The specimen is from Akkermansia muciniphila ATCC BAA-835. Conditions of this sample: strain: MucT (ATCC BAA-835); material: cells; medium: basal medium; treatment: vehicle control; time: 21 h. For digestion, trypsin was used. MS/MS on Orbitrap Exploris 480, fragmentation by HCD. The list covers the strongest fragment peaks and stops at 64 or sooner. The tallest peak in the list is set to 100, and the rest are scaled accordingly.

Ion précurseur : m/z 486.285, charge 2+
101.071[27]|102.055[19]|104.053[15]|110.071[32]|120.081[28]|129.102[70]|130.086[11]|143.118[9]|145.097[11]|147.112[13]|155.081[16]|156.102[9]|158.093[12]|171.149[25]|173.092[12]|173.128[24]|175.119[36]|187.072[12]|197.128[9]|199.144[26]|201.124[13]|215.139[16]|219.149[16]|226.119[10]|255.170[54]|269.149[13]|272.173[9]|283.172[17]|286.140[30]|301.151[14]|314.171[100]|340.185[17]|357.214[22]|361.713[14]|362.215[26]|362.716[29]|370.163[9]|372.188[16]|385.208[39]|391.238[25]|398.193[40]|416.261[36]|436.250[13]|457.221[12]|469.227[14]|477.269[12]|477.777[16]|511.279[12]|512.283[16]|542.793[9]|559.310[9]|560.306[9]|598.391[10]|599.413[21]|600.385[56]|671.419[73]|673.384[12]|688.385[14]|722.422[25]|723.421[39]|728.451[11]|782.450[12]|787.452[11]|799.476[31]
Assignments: 671.419 = y7 | 600.385 = y6 | 416.261 = y4 | 175.119 = y1 | 799.476 = y8 | 101.071 = imm. Q | 372.188 = b4 | 155.081 = b2-H2O | 301.151 = b3 | 782.450 = y8-NH3 | 158.093 = y1-NH3 | 173.092 = b2 | 145.097 = a2
Best match: ATQALAGALR
Conf.: 99%
Monoisotopic mass: 970.5560 Da
Backbone bonds with an ion: 5 of 9
Source protein: Beta-lactamase domain protein (Amuc_0238, B2UMD2)
Residues: 441-450